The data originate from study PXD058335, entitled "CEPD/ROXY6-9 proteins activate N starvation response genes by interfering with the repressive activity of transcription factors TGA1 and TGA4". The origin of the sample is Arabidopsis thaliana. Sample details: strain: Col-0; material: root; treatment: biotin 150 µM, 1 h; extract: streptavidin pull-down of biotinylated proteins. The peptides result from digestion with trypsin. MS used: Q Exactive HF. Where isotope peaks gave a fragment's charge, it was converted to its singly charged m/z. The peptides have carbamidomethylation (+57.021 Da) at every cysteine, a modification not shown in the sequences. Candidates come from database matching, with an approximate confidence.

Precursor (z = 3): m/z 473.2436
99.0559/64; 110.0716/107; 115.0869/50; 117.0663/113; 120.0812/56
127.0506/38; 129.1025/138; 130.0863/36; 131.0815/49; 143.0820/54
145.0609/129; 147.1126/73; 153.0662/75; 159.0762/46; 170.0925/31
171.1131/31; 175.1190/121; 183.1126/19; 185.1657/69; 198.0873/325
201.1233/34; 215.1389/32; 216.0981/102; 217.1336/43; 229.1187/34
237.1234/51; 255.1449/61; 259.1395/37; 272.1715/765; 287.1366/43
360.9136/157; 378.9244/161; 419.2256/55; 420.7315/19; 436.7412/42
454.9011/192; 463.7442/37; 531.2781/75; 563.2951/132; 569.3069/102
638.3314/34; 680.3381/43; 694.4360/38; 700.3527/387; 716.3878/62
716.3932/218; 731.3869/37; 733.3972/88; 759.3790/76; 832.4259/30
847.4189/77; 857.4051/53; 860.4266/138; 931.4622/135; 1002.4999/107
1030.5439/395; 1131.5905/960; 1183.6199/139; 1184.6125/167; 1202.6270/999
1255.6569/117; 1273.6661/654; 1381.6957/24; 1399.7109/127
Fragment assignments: 1202.63 -> y11 | 1131.59 -> y10 | 272.17 -> y2 | 1273.67 -> y12 | 1030.54 -> y9 | 198.09 -> b3-H2O | 1184.61 -> y11-H2O | 145.06 -> b2 | 175.12 -> y1 | 1255.66 -> y12-H2O | 117.07 -> a2 | 216.10 -> b3 | 569.31 -> y5 | 255.14 -> y2-NH3 | 120.08 -> F immonium | 143.08 -> int(AA) | 115.09 -> int(AA-CO) | 131.08 -> int(SA-CO) | 159.08 -> int(SA) | 287.14 -> b4 | 436.74 -> y7 2+ | 127.05 -> b2-H2O | 463.74 -> y8-NH3 2+ | 259.14 -> a4
Candidate: GSAATSAFRPAEPR 99%
Monoisotopic mass: 1416.7110 Da
Precursor mass error: -1.4 ppm
Explained intensity: 61%
Cleavages seen: 8 of 13
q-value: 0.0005
Neutral mass: 1416.709 Da